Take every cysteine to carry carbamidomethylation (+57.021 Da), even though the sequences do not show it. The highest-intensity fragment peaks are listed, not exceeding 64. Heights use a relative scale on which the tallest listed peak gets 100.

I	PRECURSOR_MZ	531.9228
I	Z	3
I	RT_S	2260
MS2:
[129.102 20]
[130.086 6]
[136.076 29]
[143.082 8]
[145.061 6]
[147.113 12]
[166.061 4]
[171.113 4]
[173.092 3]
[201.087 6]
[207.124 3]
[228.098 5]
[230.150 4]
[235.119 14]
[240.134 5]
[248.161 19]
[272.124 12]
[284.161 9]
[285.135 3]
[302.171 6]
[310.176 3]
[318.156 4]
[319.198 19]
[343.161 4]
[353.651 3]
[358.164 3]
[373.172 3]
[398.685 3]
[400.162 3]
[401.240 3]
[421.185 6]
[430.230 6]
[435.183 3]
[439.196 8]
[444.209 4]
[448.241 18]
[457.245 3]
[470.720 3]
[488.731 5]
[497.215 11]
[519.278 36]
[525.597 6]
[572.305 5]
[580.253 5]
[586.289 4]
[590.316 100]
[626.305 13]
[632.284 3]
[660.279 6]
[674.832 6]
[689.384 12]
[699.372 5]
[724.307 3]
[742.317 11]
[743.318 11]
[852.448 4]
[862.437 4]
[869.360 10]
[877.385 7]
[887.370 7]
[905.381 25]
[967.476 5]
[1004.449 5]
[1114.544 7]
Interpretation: GSTPHFDYVAAEATK
Confidence: 0.99
Modified residues: none; Molecular formula: C71H104N18O24; Error: -0.3 ppm; Explained intensity: 81%; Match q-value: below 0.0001; Observed mass: 1592.747 Da
Identified fragments: y(1)-H2O 129.102, y(1)-NH3 130.086, imm. Y 136.076, AA internal 143.082, b(2) 145.061, y(1) 147.113, VA internal 171.113, AT internal 173.092, AE internal 201.087, PH-CO internal 207.124, b(3)-H2O 228.098, y(2)-H2O 230.150, PH internal 235.119, y(2) 248.161, AAE internal 272.124, HF internal 285.135, y(3)-NH3 302.171, y(3) 319.198, b(4) 343.161, AEAT internal 373.172, HFD internal 400.162, y(4)-H2O 430.230, y(4) 448.241, PHFD internal 497.215, y(5) 519.278, y(6)-H2O 572.305, y(6) 590.316, y(11)++ 626.305, PHFDY internal 660.279, y(12)++ 674.832, y(7) 689.384, b(7)-H2O 724.307, b(7) 742.317, y(8) 852.448, a(8) 877.385, b(8)-H2O 887.370, b(8) 905.381, y(9) 967.476, b(9) 1004.449, y(10) 1114.544

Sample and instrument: Species in the dataset: Sulfurospirillum multivorans and Sulfurospirillum cavolei NBRC 109482. Experimental condition: material: cells; extract: crude extract, short SDS gel cleanup. The peptides result from digestion with trypsin. MS instrument: Orbitrap Fusion | fragmentation: HCD.